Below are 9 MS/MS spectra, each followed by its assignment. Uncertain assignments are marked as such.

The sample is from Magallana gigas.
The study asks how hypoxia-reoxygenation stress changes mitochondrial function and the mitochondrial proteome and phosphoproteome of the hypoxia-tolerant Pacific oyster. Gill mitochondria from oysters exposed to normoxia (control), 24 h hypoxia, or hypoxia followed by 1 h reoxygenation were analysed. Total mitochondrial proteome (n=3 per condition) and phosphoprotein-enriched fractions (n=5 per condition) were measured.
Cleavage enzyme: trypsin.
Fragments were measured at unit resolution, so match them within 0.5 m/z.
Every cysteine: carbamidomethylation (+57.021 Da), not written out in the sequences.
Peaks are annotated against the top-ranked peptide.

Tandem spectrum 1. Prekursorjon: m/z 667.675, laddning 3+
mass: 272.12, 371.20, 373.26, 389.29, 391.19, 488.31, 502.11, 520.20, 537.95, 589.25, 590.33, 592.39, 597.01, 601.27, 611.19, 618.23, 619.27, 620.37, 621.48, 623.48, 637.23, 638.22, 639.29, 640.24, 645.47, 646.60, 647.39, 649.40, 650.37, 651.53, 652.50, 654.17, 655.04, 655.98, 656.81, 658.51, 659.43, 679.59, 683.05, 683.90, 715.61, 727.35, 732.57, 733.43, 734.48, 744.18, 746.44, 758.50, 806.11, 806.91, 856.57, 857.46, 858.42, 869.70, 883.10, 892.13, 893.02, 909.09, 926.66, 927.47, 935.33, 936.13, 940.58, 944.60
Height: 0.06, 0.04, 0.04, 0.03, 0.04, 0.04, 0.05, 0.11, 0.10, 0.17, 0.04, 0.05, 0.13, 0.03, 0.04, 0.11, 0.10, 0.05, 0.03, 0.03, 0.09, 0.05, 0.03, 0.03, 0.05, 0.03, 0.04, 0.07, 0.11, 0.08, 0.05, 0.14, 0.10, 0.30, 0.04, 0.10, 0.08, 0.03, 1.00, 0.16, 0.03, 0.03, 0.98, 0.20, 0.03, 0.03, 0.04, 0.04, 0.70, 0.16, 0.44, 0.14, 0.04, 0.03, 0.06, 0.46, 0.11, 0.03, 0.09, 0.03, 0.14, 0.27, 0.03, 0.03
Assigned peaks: b(3)-H2O = 272.12; b(4) = 391.19; b(5)-H2O = 520.20; y(14)+++ or b(5) = 537.95; y(10)++ = 597.01; b(6) = 637.23; b(6) M+1 = 638.22; y(11)++ = 654.17; y(12)++ = 683.05; y(13)++ = 732.57; y(14)++ = 806.11; y(15)++ = 856.57; y(16)++ = 892.13; y(17)-H2O++ = 926.66; y(17)++ = 935.33
Proposed peptide: MSATFVGN(+0.98)STAIQELFKR 30%; alternatively MSATFVGNSTAIQ(+0.98)ELFKR 10%; alternatively anything else 60%
The site of the modification is ambiguous.

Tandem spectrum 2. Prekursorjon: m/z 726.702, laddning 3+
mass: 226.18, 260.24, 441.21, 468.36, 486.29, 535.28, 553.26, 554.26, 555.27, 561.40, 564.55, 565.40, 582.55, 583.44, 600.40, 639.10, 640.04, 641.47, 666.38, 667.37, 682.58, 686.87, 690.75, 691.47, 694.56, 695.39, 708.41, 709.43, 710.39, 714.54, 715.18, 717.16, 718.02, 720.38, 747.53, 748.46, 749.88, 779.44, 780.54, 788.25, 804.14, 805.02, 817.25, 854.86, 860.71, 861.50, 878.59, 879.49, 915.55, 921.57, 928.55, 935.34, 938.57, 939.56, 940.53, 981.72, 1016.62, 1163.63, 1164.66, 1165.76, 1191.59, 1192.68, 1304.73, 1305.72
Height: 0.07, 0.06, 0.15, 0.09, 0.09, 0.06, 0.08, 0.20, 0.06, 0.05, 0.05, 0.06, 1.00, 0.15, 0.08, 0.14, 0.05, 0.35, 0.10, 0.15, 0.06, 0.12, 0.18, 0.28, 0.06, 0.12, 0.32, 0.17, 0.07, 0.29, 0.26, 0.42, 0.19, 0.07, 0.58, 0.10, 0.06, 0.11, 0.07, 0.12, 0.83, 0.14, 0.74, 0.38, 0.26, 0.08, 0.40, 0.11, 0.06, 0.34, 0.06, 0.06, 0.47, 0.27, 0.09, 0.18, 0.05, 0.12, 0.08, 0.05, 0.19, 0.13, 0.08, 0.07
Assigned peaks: b(4)-NH3 = 441.21; y(10)++ = 468.36; y(5) = 535.28; b(5)-H2O = 553.26; b(5)-NH3 = 554.26; b(5)-NH3 M+1 = 555.27; y(12)++ = 561.40; y(13)++ = 641.47; b(6)-H2O = 666.38; b(6)-NH3 = 667.37; y(14)++ = 690.75; y(15)++ = 747.53; b(7)-H2O = 779.44; b(7)-H2O M+1 = 780.54; y(16)++ = 804.14; y(17)++ = 860.71; b(8)-H2O = 878.59; b(8)-H2O M+1 = 879.49; y(18)-H2O++ = 915.55; y(10) = 935.34; y(19)++ = 981.72
Proposed peptide: QSNQIILVCGESGAGKTESAK with an M+1 precursor 99%
Matched intensity: 35%
Backbone bonds with an ion: 9 of 20

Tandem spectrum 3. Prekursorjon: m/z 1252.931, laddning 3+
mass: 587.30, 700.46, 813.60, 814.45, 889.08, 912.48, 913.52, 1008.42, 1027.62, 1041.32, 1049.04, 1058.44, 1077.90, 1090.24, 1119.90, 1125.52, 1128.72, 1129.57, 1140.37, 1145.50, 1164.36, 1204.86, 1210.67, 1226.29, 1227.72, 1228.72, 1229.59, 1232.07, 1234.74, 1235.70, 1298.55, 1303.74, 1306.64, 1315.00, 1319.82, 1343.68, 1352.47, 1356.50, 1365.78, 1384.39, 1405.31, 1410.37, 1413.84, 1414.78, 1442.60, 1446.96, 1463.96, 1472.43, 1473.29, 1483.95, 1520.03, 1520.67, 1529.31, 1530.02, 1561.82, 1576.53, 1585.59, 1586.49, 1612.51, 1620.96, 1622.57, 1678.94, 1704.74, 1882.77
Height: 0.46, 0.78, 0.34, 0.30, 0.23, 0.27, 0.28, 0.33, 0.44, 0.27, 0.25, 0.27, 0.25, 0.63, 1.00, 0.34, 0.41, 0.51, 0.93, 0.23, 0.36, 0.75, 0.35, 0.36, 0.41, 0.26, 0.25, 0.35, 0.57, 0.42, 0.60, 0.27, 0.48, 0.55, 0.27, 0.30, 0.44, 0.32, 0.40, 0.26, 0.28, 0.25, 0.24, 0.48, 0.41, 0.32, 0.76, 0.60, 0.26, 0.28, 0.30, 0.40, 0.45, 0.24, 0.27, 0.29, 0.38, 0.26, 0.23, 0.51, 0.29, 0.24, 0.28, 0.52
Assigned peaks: y(5) = 587.30; y(6) = 700.46; y(7) = 813.60; y(8) = 912.48; y(9) = 1027.62; b(17)++ = 1049.04; y(10) = 1128.72; b(9)-H2O = 1145.50; y(11) = 1227.72; y(11) M+1 = 1228.72; b(22)++ = 1315.00; y(13) = 1413.84; b(25)++ = 1472.43; b(27)-H2O++ or b(13)-H2O = 1576.53; b(27)++ = 1585.59; b(28)++ = 1620.96
Proposed peptide: EIYCHQTCATDTNNIQFVFDAVTDVIIANNLR with an M+1 precursor 30%; alternatively EIYCHQTCATDTNN(+0.98)IQFVFDAVTDVIIANNLR 15%; alternatively EIYCHQTCATDTN(+0.98)NIQFVFDAVTDVIIANNLR 10%; alternatively EIYCHQTCATDTNNIQ(+0.98)FVFDAVTDVIIANNLR 10%; alternatively anything else 35%

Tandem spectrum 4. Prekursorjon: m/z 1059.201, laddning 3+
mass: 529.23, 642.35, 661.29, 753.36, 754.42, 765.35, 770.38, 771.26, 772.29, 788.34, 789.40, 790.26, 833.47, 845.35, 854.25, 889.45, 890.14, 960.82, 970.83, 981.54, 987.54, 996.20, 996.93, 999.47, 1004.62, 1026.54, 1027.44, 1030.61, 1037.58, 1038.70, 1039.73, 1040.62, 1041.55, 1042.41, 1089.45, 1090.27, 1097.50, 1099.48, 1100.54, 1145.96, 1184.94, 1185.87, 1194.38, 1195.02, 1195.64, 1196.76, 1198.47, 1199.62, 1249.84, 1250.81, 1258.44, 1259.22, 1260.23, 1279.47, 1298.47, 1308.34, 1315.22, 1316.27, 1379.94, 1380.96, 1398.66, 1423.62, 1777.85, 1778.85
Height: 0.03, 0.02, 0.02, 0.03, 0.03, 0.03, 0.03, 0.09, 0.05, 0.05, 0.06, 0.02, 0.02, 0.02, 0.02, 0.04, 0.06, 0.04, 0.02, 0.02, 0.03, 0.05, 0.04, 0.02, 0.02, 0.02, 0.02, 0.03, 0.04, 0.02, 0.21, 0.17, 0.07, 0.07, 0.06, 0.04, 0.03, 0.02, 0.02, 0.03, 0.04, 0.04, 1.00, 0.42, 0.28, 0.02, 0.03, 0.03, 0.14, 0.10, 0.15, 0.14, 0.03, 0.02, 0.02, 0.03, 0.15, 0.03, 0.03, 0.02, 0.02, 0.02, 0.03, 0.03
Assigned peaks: b(5)-H2O = 529.23; b(6)-H2O = 642.35; b(7)-H2O = 771.26; b(7) = 789.40; b(7) M+1 = 790.26; y(18)++ = 889.45; y(20)++ = 960.82; y(21)++ = 996.20; b(9) = 999.47; y(22)++ = 1039.73; y(10) = 1097.50; y(25)++ = 1194.38; y(11) = 1198.47; y(26)-H2O++ = 1249.84; y(26)++ = 1258.44; y(27)++ = 1315.22; y(28)++ = 1379.94; b(14) = 1398.66; y(18) = 1777.85; y(18) M+1 = 1778.85
Proposed peptide: TDNSELQ(+0.98)PLVSAAAPAAAAVVTQDDHGSPTIK 65%; alternatively TDNSELQPLVSAAAPAAAAVVTQ(+0.98)DDHGSPTIK 10%; alternatively TDNSELQPLVSAAAPAAAAVVTQDDHGSPTIK with an M+1 precursor 10%; alternatively anything else 15%

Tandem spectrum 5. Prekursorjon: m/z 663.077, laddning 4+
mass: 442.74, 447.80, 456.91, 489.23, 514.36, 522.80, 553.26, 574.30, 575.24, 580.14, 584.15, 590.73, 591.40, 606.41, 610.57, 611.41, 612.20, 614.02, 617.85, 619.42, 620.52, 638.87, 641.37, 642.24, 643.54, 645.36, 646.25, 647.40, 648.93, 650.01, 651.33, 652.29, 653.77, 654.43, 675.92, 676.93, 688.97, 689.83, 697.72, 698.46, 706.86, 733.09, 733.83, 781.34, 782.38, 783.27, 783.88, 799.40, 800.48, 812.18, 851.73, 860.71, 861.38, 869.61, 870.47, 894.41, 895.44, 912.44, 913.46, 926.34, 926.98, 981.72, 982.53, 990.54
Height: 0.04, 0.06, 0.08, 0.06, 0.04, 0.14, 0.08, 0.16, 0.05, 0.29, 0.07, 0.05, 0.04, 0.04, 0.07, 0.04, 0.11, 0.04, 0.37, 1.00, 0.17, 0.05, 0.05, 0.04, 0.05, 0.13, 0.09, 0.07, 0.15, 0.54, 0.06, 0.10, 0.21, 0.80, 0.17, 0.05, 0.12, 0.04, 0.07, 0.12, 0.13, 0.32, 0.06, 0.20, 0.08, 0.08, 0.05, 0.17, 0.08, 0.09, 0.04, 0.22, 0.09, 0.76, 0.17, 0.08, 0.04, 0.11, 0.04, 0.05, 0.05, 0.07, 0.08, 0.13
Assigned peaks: y(14)+++ = 522.80; b(5)-H2O = 553.26; y(16)+++ = 580.14; y(17)+++ = 617.85; y(11)++ = 619.42; b(6)-H2O = 652.29; y(12)++ = 675.92; b(13)++ = 706.86; y(13)++ = 733.09; b(7)-H2O = 781.34; b(7) = 799.40; b(7) M+1 = 800.48; y(15)++ = 812.18; y(16)++ = 869.61; b(8)-H2O = 894.41; b(8) = 912.44; b(8) M+1 = 913.46; y(18)++ = 990.54
Proposed peptide: EGDRIVEIN(+0.98)GTNIGNENHQQVVGR 65%; alternatively EGDRIVEINGTN(+0.98)IGNENHQQVVGR 30%
The site of the modification is ambiguous.

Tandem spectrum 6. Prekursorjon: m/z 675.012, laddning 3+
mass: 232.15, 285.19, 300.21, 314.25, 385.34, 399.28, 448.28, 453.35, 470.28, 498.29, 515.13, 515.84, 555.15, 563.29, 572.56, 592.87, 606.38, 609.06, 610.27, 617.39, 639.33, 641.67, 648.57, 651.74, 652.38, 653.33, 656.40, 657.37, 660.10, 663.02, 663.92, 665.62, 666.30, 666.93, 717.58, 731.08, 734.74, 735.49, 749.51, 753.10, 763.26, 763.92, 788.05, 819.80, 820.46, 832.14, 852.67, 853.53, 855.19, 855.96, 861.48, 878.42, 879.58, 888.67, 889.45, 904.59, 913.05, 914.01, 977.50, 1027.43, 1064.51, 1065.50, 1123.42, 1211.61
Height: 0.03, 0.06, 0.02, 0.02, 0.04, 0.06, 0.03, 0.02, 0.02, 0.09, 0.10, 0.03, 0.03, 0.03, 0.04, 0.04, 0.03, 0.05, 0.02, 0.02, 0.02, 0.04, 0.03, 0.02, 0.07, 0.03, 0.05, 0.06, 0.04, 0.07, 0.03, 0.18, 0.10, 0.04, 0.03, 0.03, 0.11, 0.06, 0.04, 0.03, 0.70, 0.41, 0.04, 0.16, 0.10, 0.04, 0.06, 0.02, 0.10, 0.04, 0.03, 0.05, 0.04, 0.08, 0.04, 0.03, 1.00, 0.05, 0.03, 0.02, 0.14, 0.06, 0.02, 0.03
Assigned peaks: y(2) = 232.15; b(3) = 314.25; b(4) = 385.34; y(4) = 448.28; b(5) = 498.29; y(10)++ = 515.13; y(5) = 563.29; b(15)++ = 731.08; y(14)++ = 734.74; y(15)++ = 763.26; y(16)++ = 819.80; y(17)++ = 855.19; b(9)-H2O = 861.48; y(18)++ = 913.05
Proposed peptide: VVDALGNPIDGRGPVN(+0.98)TDGR 95%
Matched intensity: 48%
Backbone bonds with an ion: 9 of 19

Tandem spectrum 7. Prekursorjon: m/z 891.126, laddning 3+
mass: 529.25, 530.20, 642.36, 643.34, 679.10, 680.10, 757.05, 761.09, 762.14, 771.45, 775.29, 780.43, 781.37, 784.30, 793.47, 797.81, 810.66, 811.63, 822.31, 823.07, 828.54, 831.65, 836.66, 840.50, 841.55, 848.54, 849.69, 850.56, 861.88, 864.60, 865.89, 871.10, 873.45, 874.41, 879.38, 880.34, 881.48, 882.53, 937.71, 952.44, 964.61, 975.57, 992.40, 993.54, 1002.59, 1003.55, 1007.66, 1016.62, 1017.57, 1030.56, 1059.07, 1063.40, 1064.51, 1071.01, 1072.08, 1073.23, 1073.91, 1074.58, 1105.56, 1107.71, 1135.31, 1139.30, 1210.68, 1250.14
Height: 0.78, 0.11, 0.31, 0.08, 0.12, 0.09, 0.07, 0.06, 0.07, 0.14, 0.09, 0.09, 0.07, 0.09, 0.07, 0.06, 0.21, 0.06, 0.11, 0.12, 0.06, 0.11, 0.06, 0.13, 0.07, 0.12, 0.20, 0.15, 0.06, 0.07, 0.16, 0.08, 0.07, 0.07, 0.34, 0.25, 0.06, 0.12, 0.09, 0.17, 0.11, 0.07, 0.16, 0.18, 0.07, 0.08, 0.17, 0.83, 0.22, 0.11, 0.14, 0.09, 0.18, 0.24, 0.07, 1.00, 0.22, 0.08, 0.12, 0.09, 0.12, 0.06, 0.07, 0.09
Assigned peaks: y(15)+++ = 529.25; y(8) = 780.43; b(13)++ or y(15)-H2O++ = 784.30; y(15)++ = 793.47; y(22)+++ = 810.66; b(14)++ or b(7)-H2O = 840.50; y(9) = 879.38; y(10) = 992.40; b(18)-H2O++ = 1016.62; y(20)++ = 1071.01; y(11) = 1105.56; y(21)++ = 1135.31; b(22)-H2O++ = 1210.68
Proposed peptide: EICKDVLDILDN(+0.98)HLIVSATTGESK 70%; alternatively EICKDVLDILDNHLIVSATTGESK with an M+1 precursor 5%; alternatively anything else 25%
Either deamidation, or the instrument picked a heavier isotope.

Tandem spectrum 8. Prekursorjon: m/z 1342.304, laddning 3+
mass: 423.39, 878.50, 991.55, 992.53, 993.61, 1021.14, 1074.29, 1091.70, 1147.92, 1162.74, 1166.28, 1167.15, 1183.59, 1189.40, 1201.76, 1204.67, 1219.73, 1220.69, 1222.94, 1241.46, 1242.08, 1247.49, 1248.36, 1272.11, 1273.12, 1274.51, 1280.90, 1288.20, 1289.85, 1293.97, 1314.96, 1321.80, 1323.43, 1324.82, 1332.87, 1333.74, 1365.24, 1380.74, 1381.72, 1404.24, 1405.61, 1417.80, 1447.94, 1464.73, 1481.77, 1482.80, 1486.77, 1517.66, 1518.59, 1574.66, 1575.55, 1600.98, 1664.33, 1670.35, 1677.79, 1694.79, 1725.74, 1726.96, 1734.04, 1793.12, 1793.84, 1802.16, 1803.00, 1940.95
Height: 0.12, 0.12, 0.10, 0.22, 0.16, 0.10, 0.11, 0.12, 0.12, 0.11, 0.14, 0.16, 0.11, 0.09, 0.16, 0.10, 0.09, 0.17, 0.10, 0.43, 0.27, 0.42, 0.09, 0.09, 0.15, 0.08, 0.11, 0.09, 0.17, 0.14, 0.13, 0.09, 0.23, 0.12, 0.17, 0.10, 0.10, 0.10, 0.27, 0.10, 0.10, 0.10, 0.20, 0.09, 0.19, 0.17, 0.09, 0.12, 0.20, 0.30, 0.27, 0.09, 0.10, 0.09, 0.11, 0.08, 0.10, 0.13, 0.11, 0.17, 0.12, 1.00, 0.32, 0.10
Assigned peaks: b(3) = 423.39; b(8) = 992.53; b(8) M+1 = 993.61; y(9) = 1091.70; y(10) = 1162.74; y(20)++ = 1166.28; y(11)-H2O or y(31)+++ = 1201.76; y(11) = 1219.73; y(32)-H2O+++ = 1241.46; y(32)+++ = 1247.49; y(22)++ = 1272.11; b(21)++ = 1289.85; b(33)+++ = 1293.97; y(12) = 1332.87; y(12) M+1 = 1333.74; b(11) = 1381.72; y(13) = 1447.94; b(12)-H2O = 1464.73; y(26)++ or b(26)++ = 1517.66; b(14)-NH3 = 1677.79; b(14) = 1694.79; y(31)-H2O++ = 1793.12; y(31)++ = 1802.16
Proposed peptide: WVHPEIDN(+0.98)PEYTPDSNLYKYDDIGAVGFDLWQVK 30%; alternatively WVHPEIDNPEYTPDSN(+0.98)LYKYDDIGAVGFDLWQVK 10%; alternatively anything else 60%
The site of the modification is ambiguous.

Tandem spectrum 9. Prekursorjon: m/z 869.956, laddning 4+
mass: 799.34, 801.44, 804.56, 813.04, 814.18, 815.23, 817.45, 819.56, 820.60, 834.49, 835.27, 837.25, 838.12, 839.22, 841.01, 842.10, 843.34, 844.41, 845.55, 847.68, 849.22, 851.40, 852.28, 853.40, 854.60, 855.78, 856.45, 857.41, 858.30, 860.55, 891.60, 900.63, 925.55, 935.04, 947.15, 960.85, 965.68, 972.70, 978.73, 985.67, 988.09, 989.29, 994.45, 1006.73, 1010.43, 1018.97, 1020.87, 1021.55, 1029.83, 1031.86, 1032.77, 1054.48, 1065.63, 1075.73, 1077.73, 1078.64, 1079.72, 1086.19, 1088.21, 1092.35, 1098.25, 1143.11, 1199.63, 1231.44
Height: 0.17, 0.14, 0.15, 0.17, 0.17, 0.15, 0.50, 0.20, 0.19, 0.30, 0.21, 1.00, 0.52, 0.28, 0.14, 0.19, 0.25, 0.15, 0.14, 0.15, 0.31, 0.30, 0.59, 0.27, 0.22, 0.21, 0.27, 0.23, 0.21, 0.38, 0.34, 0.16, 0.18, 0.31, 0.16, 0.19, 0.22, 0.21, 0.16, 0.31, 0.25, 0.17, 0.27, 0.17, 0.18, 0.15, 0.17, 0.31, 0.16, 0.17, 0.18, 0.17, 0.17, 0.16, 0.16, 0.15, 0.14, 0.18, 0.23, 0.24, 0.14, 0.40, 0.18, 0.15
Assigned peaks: y(16)++ = 891.60; y(17)++ = 935.04; b(9) = 965.68; y(18)++ = 985.67; y(21)++ = 1143.11; y(22)++ = 1199.63
Proposed peptide: ALIMNPVLLLLDEATSALDAESEHLVQEAVDR with an M+1 precursor 90%
Matched intensity: 12%
Backbone bonds with an ion: 6 of 31